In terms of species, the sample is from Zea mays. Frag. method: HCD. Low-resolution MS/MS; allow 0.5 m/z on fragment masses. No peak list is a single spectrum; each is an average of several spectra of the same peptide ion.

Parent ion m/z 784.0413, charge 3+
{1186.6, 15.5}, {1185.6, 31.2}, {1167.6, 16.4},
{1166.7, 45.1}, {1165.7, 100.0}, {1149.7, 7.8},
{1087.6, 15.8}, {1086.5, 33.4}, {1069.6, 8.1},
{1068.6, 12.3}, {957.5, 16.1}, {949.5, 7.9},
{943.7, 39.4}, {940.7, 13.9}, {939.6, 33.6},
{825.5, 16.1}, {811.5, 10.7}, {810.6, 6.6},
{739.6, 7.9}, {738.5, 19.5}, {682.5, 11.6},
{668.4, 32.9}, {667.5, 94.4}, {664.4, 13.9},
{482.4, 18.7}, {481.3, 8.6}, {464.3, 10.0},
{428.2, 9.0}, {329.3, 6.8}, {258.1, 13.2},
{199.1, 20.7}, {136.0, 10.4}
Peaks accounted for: 1165.7 y11+, 667.5 y6+, 1166.7 y11+ 13C, 939.6 y9+, 1086.5 b9+, 668.4 y6+ 13C, 1185.6 b10+, 738.5 y7+, 482.4 b4+, 957.5 b8+, 825.5 y8+, 1087.6 b9+ 13C, 1186.6 b10+ 13C, 664.4 b6-H2O+, 940.7 y9+ 13C, 1068.6 y10+, 682.5 b6+, 464.3 b4-H2O+, 1069.6 y10+ 13C, 739.6 y7+ 13C
Candidates:
  DHQTLSM(ox)QEVPENSAPGQLPR - secure, 99%
PTMs: oxidation on M7
Calculated mass: 2349.1019 Da
Matched intensity: 78%
Cleavages seen: 10 of 20